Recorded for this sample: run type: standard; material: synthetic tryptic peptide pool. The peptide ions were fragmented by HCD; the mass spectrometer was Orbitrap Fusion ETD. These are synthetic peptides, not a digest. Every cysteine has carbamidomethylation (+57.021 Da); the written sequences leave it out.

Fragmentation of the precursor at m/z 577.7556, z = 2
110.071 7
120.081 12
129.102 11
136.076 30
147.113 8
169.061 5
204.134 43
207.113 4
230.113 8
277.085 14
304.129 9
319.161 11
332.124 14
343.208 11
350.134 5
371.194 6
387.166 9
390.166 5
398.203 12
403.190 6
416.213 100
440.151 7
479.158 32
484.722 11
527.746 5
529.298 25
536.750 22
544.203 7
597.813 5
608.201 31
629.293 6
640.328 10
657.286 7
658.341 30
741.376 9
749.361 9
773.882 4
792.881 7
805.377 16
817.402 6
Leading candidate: EGYM(+15.99)ELPDGK
Match probability: 0.99
Next best: none close
PTMs: oxidation on M4
Formula: C49H75N11O19S
Bonds covered: 8 of 9
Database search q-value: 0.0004
Neutral mass: 1153.497 Da
Cleavage: one end was not made by the enzyme
Order not fixed by the main ion series: E1-G2
Fragment annotation:
110.071 7 none
120.081 12 none
129.102 11 y1-H2O
136.076 30 immonium Y
147.113 8 y1
169.061 5 b2-H2O
204.134 43 y2
207.113 4 none
230.113 8 none
277.085 14 internal-M(+15.99)E
304.129 9 none
319.161 11 y3
332.124 14 b3-H2O
343.208 11 none
350.134 5 b3
371.194 6 y7-CH4SO 2+
387.166 9 none
390.166 5 internal-M(+15.99)EL
398.203 12 y4-H2O
403.190 6 y7 2+
416.213 100 y4
440.151 7 internal-YM(+15.99)E
479.158 32 b4-H2O
484.722 11 y8 2+
527.746 5 none
529.298 25 y5
536.750 22 none
544.203 7 none
597.813 5 none
608.201 31 b5-H2O
629.293 6 none
640.328 10 y6-H2O
657.286 7 none
658.341 30 y6
741.376 9 y7-CH4SO
749.361 9 none
773.882 4 none
792.881 7 none
805.377 16 y7
817.402 6 none